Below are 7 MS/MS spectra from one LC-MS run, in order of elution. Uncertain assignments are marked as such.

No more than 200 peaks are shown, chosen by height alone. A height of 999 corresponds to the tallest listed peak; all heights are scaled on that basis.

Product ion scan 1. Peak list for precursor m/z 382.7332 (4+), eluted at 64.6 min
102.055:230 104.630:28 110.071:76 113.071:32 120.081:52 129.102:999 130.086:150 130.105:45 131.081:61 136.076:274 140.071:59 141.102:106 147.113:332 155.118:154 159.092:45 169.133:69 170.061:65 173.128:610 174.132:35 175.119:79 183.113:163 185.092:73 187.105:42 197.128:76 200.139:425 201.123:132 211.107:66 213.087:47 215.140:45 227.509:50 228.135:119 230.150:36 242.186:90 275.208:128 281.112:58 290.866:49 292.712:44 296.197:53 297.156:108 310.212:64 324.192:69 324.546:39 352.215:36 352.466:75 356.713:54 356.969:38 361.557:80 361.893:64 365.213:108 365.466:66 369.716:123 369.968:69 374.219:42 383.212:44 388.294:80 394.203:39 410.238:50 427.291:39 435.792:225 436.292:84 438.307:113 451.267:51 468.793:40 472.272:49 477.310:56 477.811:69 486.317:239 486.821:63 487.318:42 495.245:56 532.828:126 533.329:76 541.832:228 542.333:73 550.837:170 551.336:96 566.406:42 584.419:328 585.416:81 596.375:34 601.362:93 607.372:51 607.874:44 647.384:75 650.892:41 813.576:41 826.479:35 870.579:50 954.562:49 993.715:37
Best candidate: NLSLQ(+0.98)TGTKPVLKK (almost certain, 99%)
Monoisotopic mass: 1526.9032 Da | Share of listed intensity explained: 50% | Neutral mass: 1526.904 Da
Annotation: y(1) = 147.113, y(2) = 275.208, y(3) = 388.294, y(5) = 584.419, y(5)(2+) = 292.712, y(8) = 870.579, y(8)(2+) = 435.792, y(8)(3+) = 290.866, y(9)(2+) = 486.317, y(9)(3+) = 324.546, y(10)(2+) = 550.837, y(11)(2+) = 607.372, y(12)(2+) = 650.892, b(2) = 228.135, y(1)-H2O = 129.102, y(1)-NH3 = 130.086, y(9)-H2O(2+) = 477.310, y(9)-NH3(2+) = 477.811, y(10)-H2O(2+) = 541.832, b(2)-NH3 = 211.107, b(3)-H2O = 297.156, b(4)-H2O = 410.238, a(2) = 200.139, int. PVL = 310.212, int. KPVL = 438.307, y(1)-H2O+i = 130.105, y(8)(2+)+i = 436.292, y(9)(2+)+i = 486.821, y(9)(2+)+2i = 487.318, y(10)-H2O(2+)+i = 542.333, y(10)(2+)+i = 551.336, y(11)(2+)+i = 607.874

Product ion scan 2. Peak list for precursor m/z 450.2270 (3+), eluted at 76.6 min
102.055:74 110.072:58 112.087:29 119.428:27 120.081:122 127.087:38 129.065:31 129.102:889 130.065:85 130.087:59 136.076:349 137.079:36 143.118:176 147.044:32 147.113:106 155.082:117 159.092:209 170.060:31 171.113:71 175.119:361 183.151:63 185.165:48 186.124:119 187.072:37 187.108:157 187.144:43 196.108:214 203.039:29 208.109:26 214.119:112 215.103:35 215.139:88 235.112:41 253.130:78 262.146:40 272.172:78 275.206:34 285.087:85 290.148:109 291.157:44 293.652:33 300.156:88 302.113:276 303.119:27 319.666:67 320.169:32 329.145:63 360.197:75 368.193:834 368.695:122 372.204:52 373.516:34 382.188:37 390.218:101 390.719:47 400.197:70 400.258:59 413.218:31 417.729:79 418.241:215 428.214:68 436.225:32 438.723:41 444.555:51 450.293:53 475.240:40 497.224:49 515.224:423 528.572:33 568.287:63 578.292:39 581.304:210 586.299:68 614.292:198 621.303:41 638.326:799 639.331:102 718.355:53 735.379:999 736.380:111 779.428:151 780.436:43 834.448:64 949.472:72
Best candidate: (+27.99)-GKWDVPGYKDR (highly likely, 90%)
Monoisotopic mass: 1347.6571 Da | Share of listed intensity explained: 66% | Neutral mass: 1347.659 Da
Annotation: y(1) = 175.119, y(2) = 290.148, y(3) = 418.241, y(4) = 581.304, y(4)(2+) = 291.157, y(5) = 638.326, y(5)(2+) = 319.666, y(6) = 735.379, y(6)(2+) = 368.193, y(7) = 834.448, y(7)(2+) = 417.729, y(8) = 949.472, y(8)(2+) = 475.240, b(2) = 214.119, b(3) = 400.197, b(4) = 515.224, b(5) = 614.292, y(5)-NH3 = 621.303, y(6)-NH3 = 718.355, b(2)-H2O = 196.108, b(3)-H2O = 382.188, a(2) = 186.124, a(3) = 372.204, a(5) = 586.299, p-NH3(3+) = 444.555, int. PG-CO = 127.087, int. PG = 155.082, int. DV-CO = 187.108, int. DV = 215.103, int. WD = 302.113, immonium R-NH3 = 112.087, immonium Y = 136.076, immonium W = 159.092, immonium Y+i = 137.079, int. WD+i = 303.119, y(5)(2+)+i = 320.169, y(6)(2+)+i = 368.695, y(5)+i = 639.331, y(6)+i = 736.380

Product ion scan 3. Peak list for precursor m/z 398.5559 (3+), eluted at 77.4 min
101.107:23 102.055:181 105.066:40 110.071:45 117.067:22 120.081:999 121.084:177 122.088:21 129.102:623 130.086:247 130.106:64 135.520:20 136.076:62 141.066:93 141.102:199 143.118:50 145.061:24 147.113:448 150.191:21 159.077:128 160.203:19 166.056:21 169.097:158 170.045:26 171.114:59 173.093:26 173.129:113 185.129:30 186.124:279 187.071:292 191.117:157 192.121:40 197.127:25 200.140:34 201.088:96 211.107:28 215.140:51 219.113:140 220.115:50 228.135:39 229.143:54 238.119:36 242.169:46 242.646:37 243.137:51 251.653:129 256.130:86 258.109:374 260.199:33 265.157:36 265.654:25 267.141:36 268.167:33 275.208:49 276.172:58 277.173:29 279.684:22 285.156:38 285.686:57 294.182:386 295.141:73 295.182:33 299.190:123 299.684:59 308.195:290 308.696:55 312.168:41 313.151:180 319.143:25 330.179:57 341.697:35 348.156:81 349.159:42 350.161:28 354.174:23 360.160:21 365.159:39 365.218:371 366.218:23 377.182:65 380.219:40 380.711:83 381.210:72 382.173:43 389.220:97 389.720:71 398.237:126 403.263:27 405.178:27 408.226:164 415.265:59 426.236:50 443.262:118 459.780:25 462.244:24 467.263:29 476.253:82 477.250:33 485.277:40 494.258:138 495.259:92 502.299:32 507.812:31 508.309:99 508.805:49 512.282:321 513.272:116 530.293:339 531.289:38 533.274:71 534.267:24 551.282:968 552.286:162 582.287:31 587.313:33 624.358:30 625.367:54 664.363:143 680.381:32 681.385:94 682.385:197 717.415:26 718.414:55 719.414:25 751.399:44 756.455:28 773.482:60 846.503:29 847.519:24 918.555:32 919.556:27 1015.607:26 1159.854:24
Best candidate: (+57.02)-GSKLSLGEAFK (about even, 50%); alternatively GSK(+57.02)LSLGEAFK (less likely, 25%)
The fragments leave the site open.
Neutral mass: 1192.646 Da
Annotation for the leading candidate: y(1) = 147.113, y(2) = 294.182, y(3) = 365.218, y(4) = 494.258, y(5) = 551.282, y(6) = 664.363, y(7) = 751.399, b(3) = 330.179, b(4) = 443.262, b(5) = 530.293, b(5)(2+) = 265.654, y(1)-H2O = 129.102, y(1)-NH3 = 130.086, y(2)-H2O = 276.172, y(4)-H2O = 476.253, y(5)-H2O = 533.274, y(5)-H2O(2+) = 267.141, b(3)-H2O = 312.168, b(3)-NH3 = 313.151, b(4)-NH3 = 426.236, b(5)-H2O = 512.282, b(5)-NH3 = 513.272, b(6)-H2O = 625.367, b(7)-H2O = 682.385, b(7)-H2O(2+) = 341.697, a(4) = 415.265, a(5) = 502.299, int. LG-CO = 143.118, int. GE-CO = 159.077, int. LG = 171.114, int. EA-CO = 173.093, int. GE = 187.071, int. AF-CO = 191.117, int. EA = 201.088, int. AF = 219.113, int. GEA = 258.109, int. EAF = 348.156, int. GEAF = 405.178, immonium K = 101.107, immonium E = 102.055, immonium F = 120.081, immonium F+i = 121.084, immonium F+2i = 122.088, y(1)-H2O+i = 130.106, int. AF-CO+i = 192.121, int. AF+i = 220.115, y(2)+i = 295.182, int. EAF+i = 349.159, y(3)+i = 366.218, y(4)+i = 495.259, y(5)+i = 552.286

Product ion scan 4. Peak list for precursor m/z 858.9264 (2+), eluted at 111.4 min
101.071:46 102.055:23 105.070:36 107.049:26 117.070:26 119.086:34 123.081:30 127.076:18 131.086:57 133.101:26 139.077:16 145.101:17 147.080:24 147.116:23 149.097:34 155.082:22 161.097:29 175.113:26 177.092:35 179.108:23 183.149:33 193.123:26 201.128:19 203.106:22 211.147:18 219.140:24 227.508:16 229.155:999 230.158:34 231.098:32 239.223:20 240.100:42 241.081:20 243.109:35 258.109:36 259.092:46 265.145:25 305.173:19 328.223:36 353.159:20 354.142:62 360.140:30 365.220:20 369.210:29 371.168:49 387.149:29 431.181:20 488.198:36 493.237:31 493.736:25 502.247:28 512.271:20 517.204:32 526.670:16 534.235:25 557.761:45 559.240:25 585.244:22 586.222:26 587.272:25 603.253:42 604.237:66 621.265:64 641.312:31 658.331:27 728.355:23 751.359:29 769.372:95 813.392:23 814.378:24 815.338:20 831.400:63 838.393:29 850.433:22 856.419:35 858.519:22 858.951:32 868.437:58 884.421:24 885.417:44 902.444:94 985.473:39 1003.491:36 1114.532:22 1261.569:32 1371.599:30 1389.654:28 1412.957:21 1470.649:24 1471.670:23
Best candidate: QNQYSPLATEEQVPL (almost certain, 99%)
Monoisotopic mass: 1715.8366 Da | Share of listed intensity explained: 63% | Neutral mass: 1715.838 Da | Specificity: one end was not made by the enzyme
Annotation: y(2) = 229.155, y(3) = 328.223, b(2) = 243.109, b(3) = 371.168, b(4) = 534.235, b(5) = 621.265, b(7) = 831.400, b(8) = 902.444, b(9) = 1003.491, b(11) = 1261.569, y(2)-H2O = 211.147, y(8)-H2O = 868.437, b(3)-H2O = 353.159, b(3)-NH3 = 354.142, b(4)-NH3 = 517.204, b(5)-H2O = 603.253, b(5)-NH3 = 604.237, b(7)-H2O = 813.392, b(7)-NH3 = 814.378, b(8)-H2O = 884.421, b(8)-NH3 = 885.417, b(9)-H2O = 985.473, b(10)-H2O = 1114.532, b(12)-H2O = 1371.599, a(1) = 101.071, int. TE = 231.098, int. EQ-H2O = 240.100, int. EE-H2O = 241.081, int. EQ = 258.109, int. EE = 259.092, int. TEE = 360.140, int. EEQ = 387.149, int. ATEE = 431.181, int. TEEQ = 488.198, int. PLATE = 512.271, int. PLATEE = 641.312, immonium E = 102.055, y(2)+i = 230.158

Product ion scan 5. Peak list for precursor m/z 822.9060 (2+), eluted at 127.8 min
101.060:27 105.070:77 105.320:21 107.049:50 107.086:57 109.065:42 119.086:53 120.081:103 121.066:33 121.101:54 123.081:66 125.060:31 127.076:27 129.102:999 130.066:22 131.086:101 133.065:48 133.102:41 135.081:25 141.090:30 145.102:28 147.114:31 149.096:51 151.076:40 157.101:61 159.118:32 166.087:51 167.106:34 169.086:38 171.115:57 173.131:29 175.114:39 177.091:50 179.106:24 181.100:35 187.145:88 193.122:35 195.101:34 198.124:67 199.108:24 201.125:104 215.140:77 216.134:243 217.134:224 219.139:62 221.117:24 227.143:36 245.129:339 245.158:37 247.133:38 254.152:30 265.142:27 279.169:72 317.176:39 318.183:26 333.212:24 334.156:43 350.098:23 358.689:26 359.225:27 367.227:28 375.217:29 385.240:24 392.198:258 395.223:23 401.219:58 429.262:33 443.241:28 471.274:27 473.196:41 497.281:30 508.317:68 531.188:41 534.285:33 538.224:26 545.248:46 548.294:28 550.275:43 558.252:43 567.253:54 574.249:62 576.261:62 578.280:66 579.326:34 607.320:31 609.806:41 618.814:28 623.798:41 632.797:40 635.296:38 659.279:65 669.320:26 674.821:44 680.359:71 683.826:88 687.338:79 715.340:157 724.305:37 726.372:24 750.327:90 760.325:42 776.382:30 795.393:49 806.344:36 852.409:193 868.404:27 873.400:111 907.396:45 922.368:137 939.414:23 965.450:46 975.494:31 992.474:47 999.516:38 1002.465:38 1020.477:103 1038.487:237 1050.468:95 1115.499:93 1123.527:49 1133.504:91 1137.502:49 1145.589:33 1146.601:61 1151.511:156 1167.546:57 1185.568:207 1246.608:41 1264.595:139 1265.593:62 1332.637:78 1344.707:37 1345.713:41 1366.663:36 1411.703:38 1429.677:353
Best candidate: SKPFFWGDGDKTLF (almost certain, 99%)
Monoisotopic mass: 1643.7984 Da | Share of listed intensity explained: 32% | Neutral mass: 1643.797 Da | Specificity: one end was not made by the enzyme
Annotation: y(1) = 166.087, y(2) = 279.169, y(4) = 508.317, y(6) = 680.359, y(7) = 795.393, y(8) = 852.409, y(9) = 1038.487, y(10) = 1185.568, y(11) = 1332.637, y(12) = 1429.677, y(12)(2+) = 715.340, b(2) = 216.134, b(5) = 607.320, b(8) = 965.450, b(10) = 1137.502, b(12) = 1366.663, b(12)(2+) = 683.826, y(9)-H2O = 1020.477, y(10)-H2O = 1167.546, b(2)-H2O = 198.124, b(2)-NH3 = 199.108, b(6)-NH3 = 776.382, b(12)-H2O(2+) = 674.821, a(5) = 579.326, int. PFF = 392.198, int. PFFW = 578.280, int. PFFWG = 635.296, int. PFFWGD = 750.327, immonium F = 120.081

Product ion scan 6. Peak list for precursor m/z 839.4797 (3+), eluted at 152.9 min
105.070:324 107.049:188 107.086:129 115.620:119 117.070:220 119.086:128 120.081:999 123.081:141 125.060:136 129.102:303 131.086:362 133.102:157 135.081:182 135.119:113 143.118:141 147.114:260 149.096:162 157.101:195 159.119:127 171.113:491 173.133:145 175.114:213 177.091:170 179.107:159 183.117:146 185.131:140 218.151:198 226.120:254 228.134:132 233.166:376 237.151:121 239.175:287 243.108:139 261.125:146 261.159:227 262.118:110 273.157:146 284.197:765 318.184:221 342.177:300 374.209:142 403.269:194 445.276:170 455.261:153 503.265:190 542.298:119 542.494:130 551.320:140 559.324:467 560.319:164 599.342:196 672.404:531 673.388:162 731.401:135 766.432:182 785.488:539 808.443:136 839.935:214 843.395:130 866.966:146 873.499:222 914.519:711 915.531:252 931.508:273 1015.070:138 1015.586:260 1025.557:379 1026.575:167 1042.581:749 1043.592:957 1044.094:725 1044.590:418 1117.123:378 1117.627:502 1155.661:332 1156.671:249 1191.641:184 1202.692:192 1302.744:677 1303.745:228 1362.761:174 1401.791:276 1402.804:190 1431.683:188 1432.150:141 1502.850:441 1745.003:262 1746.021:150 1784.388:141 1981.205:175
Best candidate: IGLFGGAGVGK(+57.02)TVFIQELINNIAK (more likely than not, 70%)
Neutral mass: 2515.417 Da
Annotation: y(1) = 147.114, y(2) = 218.151, y(4) = 445.276, y(5) = 559.324, y(6) = 672.404, y(7) = 785.488, y(8) = 914.519, y(9) = 1042.581, y(10) = 1155.661, y(11) = 1302.744, y(12) = 1401.791, y(13) = 1502.850, y(15) = 1745.003, y(19)(2+) = 1015.070, y(20)(2+) = 1043.592, y(21)(2+) = 1117.123, b(2) = 171.113, b(3) = 284.197, y(1)-H2O = 129.102, y(5)-NH3 = 542.298, y(9)-NH3 = 1025.557, b(13)-NH3(2+) = 599.342, a(2) = 143.118, int. IN = 228.134, int. LF-CO = 233.166, int. GGAG = 243.108, int. LF = 261.159, int. FGG = 262.118, int. GLF = 318.184, int. INN = 342.177, int. LINN = 455.261, immonium F = 120.081, y(20)(2+)+i = 1044.094, y(20)(2+)+2i = 1044.590, y(21)(2+)+i = 1117.627, y(10)+i = 1156.671, y(11)+i = 1303.745, y(12)+i = 1402.804, y(15)+i = 1746.021

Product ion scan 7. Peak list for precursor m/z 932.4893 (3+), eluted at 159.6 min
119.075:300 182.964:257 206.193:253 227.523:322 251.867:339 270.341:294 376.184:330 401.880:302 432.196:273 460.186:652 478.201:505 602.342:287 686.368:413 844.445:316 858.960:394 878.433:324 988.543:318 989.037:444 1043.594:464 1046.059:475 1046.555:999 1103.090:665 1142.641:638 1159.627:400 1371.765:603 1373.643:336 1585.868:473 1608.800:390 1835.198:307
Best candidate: ESNFLIDFLMGGVSAAVAKTAASPIER as its M+1 isotope (highly likely, 90%)
Monoisotopic mass: 2793.4371 Da | Share of listed intensity explained: 48% | Neutral mass: 2794.446 Da (M+1 peak)
Annotation: y(8) = 844.445, y(10) = 1043.594, y(11) = 1142.641, y(14) = 1371.765, y(20)(2+) = 988.543, y(21)(2+) = 1046.059, b(4) = 478.201, b(4)-H2O = 460.186, b(6)-H2O = 686.368, y(20)(2+)+i = 989.037, y(21)(2+)+i = 1046.555

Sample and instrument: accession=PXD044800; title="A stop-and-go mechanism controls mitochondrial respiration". Source species: Saccharomyces cerevisiae. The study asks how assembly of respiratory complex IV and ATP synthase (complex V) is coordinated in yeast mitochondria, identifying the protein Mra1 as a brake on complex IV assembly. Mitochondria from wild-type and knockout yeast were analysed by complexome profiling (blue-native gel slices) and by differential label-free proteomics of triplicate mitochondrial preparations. Conditions of this sample: material: mitochondria. Protease used: trypsin. Mass spectrometer used: Orbitrap Exploris 480.